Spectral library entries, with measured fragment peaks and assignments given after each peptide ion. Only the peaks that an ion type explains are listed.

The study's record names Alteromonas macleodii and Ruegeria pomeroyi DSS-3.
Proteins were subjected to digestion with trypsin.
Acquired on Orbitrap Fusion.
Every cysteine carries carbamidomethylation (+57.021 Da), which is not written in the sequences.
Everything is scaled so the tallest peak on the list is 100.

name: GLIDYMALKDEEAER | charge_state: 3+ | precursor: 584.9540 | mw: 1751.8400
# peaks
157.133; 12 = internal-AL-CO,
158.092; 5 = y1-NH3,
171.113; 44 = b2,
175.090; 6 = internal-MA-CO,
175.119; 39 = y1,
185.128; 6 = internal-AL,
201.123; 15 = internal-ID-CO,
203.085; 13 = internal-MA,
229.118; 30 = internal-ID,
242.186; 8 = internal-LK,
251.102; 52 = internal-DY-CO,
267.115; 19 = internal-YM-CO,
279.097; 58 = internal-DY,
284.196; 6 = b3,
287.134; 3 = y2-NH3,
295.111; 21 = internal-YM,
304.161; 5 = y2,
316.167; 5 = internal-MAL,
358.172; 3 = y3-NH3,
366.148; 21 = y6-NH3^2+,
375.198; 26 = y3,
392.180; 29 = internal-IDY,
399.224; 3 = b4,
410.138; 43 = internal-DYM,
430.194; 5 = y7-NH3^2+,
438.707; 23 = y7^2+,
481.175; 34 = internal-DYMA,
495.248; 15 = y8^2+,
504.241; 22 = y4,
530.767; 29 = y9^2+,
596.286; 36 = y10^2+,
615.273; 6 = y5-H2O,
633.283; 51 = y5,
677.818; 43 = y11^2+,
726.322; 5 = y12-H2O^2+,
726.820; 5 = y12-NH3^2+,
735.331; 59 = y12^2+,
748.309; 100 = y6,
791.874; 37 = y13^2+,
859.384; 5 = y7-NH3,
876.405; 99 = y7,
972.464; 3 = y8-NH3,
989.489; 68 = y8,
1043.504; 4 = y9-NH3,
1060.526; 78 = y9,
1191.568; 26 = y10,
1354.622; 6 = y11
Chance of being right: 99%

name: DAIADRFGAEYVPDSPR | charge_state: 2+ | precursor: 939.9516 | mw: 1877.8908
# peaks
158.092; 3 = y1-NH3,
175.119; 37 = y1,
187.071; 7 = b2,
255.144; 14 = y2-NH3,
272.170; 18 = y2,
300.155; 3 = b3,
342.174; 6 = y3-NH3,
359.203; 100 = y3,
457.202; 3 = y4-NH3,
554.257; 10 = y5-NH3,
571.285; 19 = y5,
642.322; 6 = b6,
670.348; 3 = y6,
697.347; 27 = y12^2+,
833.413; 7 = y7,
882.436; 32 = y16^2+,
882.939; 50 = y16^2+ isotope,
930.951; 3 = prec-H2O^2+,
931.444; 20 = prec-NH3^2+,
1046.490; 10 = b10,
1090.519; 9 = y10,
1237.587; 16 = y11,
1308.615; 12 = b12,
1405.667; 7 = b13,
1520.707; 47 = b14,
1607.725; 3 = b15
Chance of being right: 99%

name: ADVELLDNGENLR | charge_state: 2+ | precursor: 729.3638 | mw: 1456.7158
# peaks
159.076; 24 = a2,
175.119; 34 = y1,
187.071; 22 = b2,
187.107; 12 = internal-DV-CO,
201.123; 12 = internal-VE-CO,
215.102; 8 = internal-DV,
215.139; 12 = internal-EL-CO,
229.118; 36 = internal-VE,
243.133; 12 = internal-EL,
258.145; 12 = a3,
286.139; 42 = b3,
288.202; 7 = y2,
342.203; 15 = internal-VEL,
344.144; 13 = internal-DVE,
387.186; 10 = a4,
402.246; 17 = y3,
415.182; 34 = b4,
457.228; 9 = internal-DVEL,
500.273; 8 = a5,
528.266; 16 = b5,
588.310; 26 = y5,
685.322; 9 = y6-NH3,
702.352; 63 = y6,
817.378; 100 = y7,
913.435; 8 = y8-NH3,
930.463; 93 = y8,
1043.546; 54 = y9,
1154.577; 7 = y10-H2O,
1172.589; 30 = y10
Chance of being right: 99%

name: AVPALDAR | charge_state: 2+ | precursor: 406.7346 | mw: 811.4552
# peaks
158.092; 12 = y1-NH3,
169.097; 27 = internal-PA,
171.113; 10 = b2,
175.119; 35 = y1,
229.132; 6 = y2-NH3,
246.156; 100 = y2,
282.181; 3 = internal-PAL,
300.155; 3 = internal-ALD,
321.682; 40 = y6^2+,
344.157; 3 = y3-NH3,
361.181; 12 = y3,
397.208; 11 = internal-PALD,
456.252; 3 = y4-H2O,
474.267; 36 = y4,
545.304; 66 = y5,
642.356; 45 = y6
Chance of being right: 99%

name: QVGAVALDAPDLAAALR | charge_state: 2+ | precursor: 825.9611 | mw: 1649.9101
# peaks
175.119; 53 = y1,
200.139; 68 = a2,
210.123; 15 = b2-H2O,
211.108; 16 = b2-NH3,
228.134; 66 = b2,
268.129; 21 = b3-NH3,
284.124; 28 = internal-DAP,
285.155; 20 = b3,
299.171; 24 = internal-GAVA,
338.182; 38 = b4-H2O,
339.165; 71 = b4-NH3,
356.193; 39 = b4,
437.252; 16 = b5-H2O,
438.235; 42 = b5-NH3,
509.273; 25 = b6-NH3,
614.397; 55 = y6,
816.957; 17 = prec-H2O^2+,
817.462; 33 = prec-H2O^2+ isotope,
897.514; 96 = y9,
1012.541; 87 = y10,
1125.622; 67 = y11,
1196.663; 100 = y12,
1295.737; 33 = y13,
1423.795; 40 = y15,
1424.793; 52 = y15 isotope
Chance of being right: 99%